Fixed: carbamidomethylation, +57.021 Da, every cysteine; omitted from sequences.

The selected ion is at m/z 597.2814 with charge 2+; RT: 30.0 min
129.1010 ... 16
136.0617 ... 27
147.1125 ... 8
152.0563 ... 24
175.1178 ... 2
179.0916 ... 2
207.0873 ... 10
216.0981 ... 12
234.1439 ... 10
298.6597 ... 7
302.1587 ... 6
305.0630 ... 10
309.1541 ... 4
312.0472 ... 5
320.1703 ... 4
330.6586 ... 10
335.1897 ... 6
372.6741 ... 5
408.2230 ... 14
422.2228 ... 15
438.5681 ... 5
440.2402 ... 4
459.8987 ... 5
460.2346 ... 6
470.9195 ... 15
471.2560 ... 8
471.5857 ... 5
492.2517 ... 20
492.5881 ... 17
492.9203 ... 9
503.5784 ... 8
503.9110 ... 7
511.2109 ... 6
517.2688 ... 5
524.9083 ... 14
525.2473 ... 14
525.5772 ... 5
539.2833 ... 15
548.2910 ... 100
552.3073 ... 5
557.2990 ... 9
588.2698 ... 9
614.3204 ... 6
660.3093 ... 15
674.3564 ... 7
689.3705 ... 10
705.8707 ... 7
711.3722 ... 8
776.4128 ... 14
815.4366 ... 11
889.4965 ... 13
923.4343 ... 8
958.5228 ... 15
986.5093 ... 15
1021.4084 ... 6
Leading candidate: HS(ph)ISGPISTSK
Reliability: 99%
Modifications: phosphorylation on S2; Molecular formula: C47H81N14O20P; Monoisotopic mass: 1192.5489 Da; Precursor mass error: -0.6 ppm; Bond coverage: 6 of 10; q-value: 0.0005; Protein: Cytospin-A (SPECC1L, Q69YQ0); Residues: 886-896; Species: Homo sapiens
Interpreted peaks: y(1)-H2O at 129.1010 | y(1) at 147.1125 | b(2)-H3PO4 at 207.0873 | y(2) at 234.1439 | b(2) at 305.0630 | b(3)-H3PO4 at 320.1703 | y(3) at 335.1897 | y(4) at 422.2228 | parent-H3PO4++ at 548.2910 | parent-H2O++ at 588.2698 | b(7)-H3PO4 at 674.3564 | y(8) at 776.4128 | y(9) at 889.4965 | y(10)-H3PO4 at 958.5228

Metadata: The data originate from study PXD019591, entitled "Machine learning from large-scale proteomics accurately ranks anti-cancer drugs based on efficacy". The sample material stems from Homo sapiens. Experimental condition: material: cancer cell line. Enzymatic digestion was performed using trypsin. Spectra from Q Exactive Plus.